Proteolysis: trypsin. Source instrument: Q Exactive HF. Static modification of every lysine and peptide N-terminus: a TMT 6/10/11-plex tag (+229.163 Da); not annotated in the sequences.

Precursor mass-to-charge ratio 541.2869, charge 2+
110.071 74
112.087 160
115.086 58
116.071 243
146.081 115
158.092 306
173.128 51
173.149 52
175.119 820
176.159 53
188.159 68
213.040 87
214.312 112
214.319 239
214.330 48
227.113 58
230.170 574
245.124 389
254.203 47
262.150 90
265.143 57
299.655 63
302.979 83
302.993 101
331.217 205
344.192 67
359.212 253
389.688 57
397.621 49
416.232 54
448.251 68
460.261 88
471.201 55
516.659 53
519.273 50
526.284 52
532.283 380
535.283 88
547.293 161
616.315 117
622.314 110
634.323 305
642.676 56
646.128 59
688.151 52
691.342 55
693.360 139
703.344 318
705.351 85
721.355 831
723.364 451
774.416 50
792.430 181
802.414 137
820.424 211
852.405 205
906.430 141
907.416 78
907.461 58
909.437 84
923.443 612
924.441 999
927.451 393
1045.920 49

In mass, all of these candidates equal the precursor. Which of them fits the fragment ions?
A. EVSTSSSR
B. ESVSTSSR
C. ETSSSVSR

C; ETSSSVSR. In terms of matched b and y ions, the counts are 6 for A, 6 for B and 13 for C.

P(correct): 99%
What each peak is: 112.09 (imm. R-NH3); 158.09 (y1-NH3); 175.12 (y1); 230.17 (tag ion); 245.12 (y2-NH3); 262.15 (y2); 331.22 (a1); 344.19 (y3-NH3); 359.21 (b1); 448.25 (y4); 460.26 (b2); 532.28 (precursor-H2O 2+); 535.28 (y5); 547.29 (b3); 616.32 (b4-H2O); 622.31 (y6); 634.32 (b4); 693.36 (a5); 703.34 (b5-H2O); 705.35 (y7-H2O); 721.36 (b5); 723.36 (y7); 792.43 (a6); 802.41 (b6-H2O); 820.42 (b6); 907.46 (b7)